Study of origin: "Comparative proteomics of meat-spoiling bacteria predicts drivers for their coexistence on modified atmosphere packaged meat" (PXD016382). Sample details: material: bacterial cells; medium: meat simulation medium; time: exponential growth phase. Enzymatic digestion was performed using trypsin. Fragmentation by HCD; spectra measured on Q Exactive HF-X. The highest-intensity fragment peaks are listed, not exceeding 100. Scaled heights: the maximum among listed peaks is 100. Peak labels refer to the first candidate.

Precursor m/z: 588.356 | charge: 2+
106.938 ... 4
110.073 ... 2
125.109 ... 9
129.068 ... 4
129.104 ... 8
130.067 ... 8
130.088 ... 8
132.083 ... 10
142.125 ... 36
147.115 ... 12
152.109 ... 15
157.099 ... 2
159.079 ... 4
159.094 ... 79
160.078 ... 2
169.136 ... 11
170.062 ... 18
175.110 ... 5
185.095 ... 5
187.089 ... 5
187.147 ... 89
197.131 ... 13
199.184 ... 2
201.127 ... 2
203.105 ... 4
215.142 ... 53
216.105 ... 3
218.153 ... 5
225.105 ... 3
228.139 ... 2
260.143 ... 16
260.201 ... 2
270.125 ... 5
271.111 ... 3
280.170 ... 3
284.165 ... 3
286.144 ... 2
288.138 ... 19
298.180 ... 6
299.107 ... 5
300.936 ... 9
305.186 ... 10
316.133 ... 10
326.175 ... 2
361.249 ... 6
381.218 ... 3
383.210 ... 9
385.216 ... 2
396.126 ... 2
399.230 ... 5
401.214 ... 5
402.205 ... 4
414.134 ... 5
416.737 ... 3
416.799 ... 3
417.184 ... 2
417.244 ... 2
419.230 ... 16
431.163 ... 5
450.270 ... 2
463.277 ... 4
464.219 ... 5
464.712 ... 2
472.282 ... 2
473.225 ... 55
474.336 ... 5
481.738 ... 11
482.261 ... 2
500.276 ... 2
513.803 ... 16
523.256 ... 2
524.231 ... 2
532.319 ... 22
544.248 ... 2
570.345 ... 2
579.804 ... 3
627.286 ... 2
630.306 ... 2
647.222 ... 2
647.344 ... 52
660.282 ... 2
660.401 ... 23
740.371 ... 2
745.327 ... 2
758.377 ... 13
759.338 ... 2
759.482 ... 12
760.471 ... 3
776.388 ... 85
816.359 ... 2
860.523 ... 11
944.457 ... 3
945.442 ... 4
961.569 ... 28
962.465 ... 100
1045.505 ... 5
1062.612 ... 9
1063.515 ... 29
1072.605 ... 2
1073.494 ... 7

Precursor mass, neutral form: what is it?
It is 1174.697 Da, since (m/z − 1.00728) × 2 gives that value.

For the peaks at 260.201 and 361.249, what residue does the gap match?
It works out to 101.048, which fits threonine (T) (residue mass 101.048).

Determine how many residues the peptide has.
It has 11 residues.

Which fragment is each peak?
  187.147 a(2)
  215.142 b(2)
  961.569 y(9)
  660.401 y(6)
  197.131 b(2)-H2O
  147.115 y(1)
  860.523 y(8)
  1062.612 y(10)
  129.104 y(1)-H2O
  130.088 y(1)-NH3
  361.249 y(3)
  298.180 b(3)-H2O
  399.230 b(4)-H2O
  474.336 y(4)
  286.144 internal-VGE
  472.282 y(9)-H2O++
  260.201 y(2)
  417.244 b(4)

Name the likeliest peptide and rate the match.
ITTTVGEITLK
How sure: 0.99
Alternatives: n/a
Looks chimeric with: LTWEDLNSAK [z=2] - y(2) 218.153, y(3) 305.186, y(4) 419.230, y(5) 532.319, y(6) 647.344, b(6) 758.377, y(7) 776.388, y(8) 962.465, y(9) 1063.515